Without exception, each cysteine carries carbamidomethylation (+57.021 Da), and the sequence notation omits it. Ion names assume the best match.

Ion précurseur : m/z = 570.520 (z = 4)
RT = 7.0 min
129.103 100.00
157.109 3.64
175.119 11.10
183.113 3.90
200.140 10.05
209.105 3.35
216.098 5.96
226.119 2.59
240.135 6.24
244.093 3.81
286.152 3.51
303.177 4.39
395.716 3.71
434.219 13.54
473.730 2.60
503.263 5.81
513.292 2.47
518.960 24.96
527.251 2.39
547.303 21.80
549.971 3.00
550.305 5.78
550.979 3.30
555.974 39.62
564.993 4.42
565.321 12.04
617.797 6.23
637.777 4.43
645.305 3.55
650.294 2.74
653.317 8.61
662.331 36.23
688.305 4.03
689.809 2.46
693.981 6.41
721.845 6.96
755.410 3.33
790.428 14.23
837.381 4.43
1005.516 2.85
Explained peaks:
* 662.331 = y5
* 547.303 = y4
* 790.428 = y6
* 434.219 = y3
* 175.119 = y1
* 200.140 = b2
* 653.317 = y12++
* 721.845 = y13++
* 693.981 = y18+++
* 617.797 = y11++
* 216.098 = internal SQ
* 503.263 = y8++
* 637.777 = b12++
* 837.381 = b7
* 303.177 = y2
* 183.113 = b2-NH3
* 244.093 = internal NE
* 395.716 = y6++
* 157.109 = y1-H2O
* 645.305 = y5-NH3
* 286.152 = y2-NH3
* 209.105 = internal HA
* 1005.516 = y8
* 527.251 = y14+++
Suggested sequence: AKNEQEHHAGGDSQKDIMQR
Confidence: very strong
Alternatives: -
PTMs: none
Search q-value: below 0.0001
Protein: N-acetylgalactosaminyltransferase 7 (GALNT7, Q86SF2)
Location: 91-110
Neutral mass: 2278.051 Da

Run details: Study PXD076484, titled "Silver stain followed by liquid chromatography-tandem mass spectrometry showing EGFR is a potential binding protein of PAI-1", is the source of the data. Origin (species): Homo sapiens. Conditions of this sample: strain: Panc-1; material: pancreatic ductal adenocarcinoma cells; treatment: pull-down with bait Flag-PAI-1; extract: anti-Flag immunoprecipitate. The digestion used trypsin. Run on Q Exactive Plus, fragmented with HCD.